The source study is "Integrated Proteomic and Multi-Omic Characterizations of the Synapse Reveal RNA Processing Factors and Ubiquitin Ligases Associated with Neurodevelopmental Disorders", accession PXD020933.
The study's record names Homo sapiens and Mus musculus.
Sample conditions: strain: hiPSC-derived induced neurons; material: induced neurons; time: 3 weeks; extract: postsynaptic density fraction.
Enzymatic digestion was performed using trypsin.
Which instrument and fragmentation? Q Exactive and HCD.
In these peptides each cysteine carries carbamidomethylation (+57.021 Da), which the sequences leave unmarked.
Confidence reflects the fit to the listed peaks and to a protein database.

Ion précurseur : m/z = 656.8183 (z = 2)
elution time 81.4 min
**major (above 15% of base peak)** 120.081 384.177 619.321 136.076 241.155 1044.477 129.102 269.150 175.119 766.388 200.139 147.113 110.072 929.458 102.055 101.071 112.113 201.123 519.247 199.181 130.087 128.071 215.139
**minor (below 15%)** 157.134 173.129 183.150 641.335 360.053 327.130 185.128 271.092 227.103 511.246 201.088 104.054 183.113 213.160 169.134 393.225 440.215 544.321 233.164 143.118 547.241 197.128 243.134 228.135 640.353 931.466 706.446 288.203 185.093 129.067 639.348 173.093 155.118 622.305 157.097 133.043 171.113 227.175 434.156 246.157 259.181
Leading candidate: [Delta:H(2)C(2)]-IEDYFPEFAR
Certainty: 0.80
Observed mass: 1311.622 Da
Ion assignments: 120.081 -> immonium F, 384.177 -> b3, 619.321 -> y5, 136.076 -> immonium Y, 241.155 -> a2, 1044.477 -> y8, 269.150 -> b2, 175.119 -> y1, 766.388 -> y6, 929.458 -> y7, 102.055 -> immonium E, 112.113 -> a1, 519.247 -> a4, 227.103 -> internal-PE, 393.225 -> y3, 547.241 -> b4, 246.157 -> y2